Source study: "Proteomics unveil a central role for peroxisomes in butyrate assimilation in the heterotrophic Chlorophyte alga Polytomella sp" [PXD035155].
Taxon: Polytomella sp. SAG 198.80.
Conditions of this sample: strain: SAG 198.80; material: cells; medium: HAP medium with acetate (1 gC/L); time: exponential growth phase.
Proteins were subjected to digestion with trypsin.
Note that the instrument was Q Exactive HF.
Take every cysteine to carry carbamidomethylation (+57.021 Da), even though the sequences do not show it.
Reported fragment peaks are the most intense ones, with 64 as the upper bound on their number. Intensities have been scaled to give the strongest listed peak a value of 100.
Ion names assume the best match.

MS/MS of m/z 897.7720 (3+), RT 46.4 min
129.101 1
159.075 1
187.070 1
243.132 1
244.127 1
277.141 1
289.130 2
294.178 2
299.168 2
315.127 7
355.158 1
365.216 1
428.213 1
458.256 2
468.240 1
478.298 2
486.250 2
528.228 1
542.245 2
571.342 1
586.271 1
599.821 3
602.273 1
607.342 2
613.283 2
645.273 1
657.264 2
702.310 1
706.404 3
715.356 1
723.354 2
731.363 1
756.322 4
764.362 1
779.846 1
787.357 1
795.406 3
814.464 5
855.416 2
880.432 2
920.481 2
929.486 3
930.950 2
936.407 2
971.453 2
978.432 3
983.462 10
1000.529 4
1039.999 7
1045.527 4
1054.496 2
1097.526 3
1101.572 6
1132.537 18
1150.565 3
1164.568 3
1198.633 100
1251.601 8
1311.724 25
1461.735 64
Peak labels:
ion	m/z
y2 +FK	294.178
y3 +A	365.216
y4 +L	478.298
y5 +E	607.342
y6 +V	706.404
y10	1164.568
y11 +S	1251.601
y13 +PL	1461.735
y13++	731.363
y17++	983.462
y18++ +L	1039.999
y20++ +GQ	1132.537
b2 +DA	187.070
b3 +Q	315.127
b4 +I	428.213
b6 +GQ	613.283
b14++	764.362
y1-H2O	129.101
y16-H2O++	930.950
b8-H2O	795.406
a2	159.075
internal EL	243.132
internal CK	289.130
internal QIG	299.168
internal PLSEDD	657.264
Best candidate: DAQIGQLSECKPLSEDDVVELAFK 0.99
PTMs: only the fixed ones | Precursor error: -6.2 ppm | Explained intensity: 43% | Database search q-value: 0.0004 | Source protein: Serine/threonine-protein phosphatase (PPAR00522_LOCUS7395, A0A7S0V0D4) | Precursor neutral mass: 2690.294 Da